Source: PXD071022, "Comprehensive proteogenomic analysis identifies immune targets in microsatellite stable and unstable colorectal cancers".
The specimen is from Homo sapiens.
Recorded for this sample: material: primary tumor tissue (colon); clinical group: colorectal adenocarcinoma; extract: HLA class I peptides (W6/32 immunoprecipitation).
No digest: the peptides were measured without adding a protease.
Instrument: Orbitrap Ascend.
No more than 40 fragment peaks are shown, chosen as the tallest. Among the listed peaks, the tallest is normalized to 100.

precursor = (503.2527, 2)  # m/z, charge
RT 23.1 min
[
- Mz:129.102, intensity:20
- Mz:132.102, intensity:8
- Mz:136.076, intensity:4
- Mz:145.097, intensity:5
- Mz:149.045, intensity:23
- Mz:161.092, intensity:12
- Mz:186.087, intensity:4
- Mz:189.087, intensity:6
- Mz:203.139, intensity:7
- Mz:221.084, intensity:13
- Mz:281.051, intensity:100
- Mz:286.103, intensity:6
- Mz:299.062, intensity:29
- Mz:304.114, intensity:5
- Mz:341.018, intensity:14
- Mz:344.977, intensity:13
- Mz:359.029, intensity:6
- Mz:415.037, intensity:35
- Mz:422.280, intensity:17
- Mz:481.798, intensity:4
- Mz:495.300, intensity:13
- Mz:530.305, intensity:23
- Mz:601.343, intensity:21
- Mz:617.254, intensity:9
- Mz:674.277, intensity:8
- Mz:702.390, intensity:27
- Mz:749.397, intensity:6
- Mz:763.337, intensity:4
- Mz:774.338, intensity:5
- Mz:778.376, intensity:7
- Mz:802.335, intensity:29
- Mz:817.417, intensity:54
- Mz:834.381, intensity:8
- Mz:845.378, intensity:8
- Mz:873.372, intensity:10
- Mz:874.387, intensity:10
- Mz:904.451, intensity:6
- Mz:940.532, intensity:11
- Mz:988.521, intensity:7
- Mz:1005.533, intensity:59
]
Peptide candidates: {"TSDTAGRNAL": "99%"}
Formula: C39H68N14O17
Theoretical neutral mass: 1004.4887 Da
Explained intensity: 27%
Backbone bonds with an ion: 7 of 9
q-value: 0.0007
Species: Homo sapiens
Neutral mass: 1004.491 Da
Fragment assignments: 132.102 [y1], 161.092 [a2], 189.087 [b2], 203.139 [y2], 286.103 [b3-H2O], 304.114 [b3], 530.305 [y5], 601.343 [y6], 702.390 [y7], 817.417 [y8], 904.451 [y9]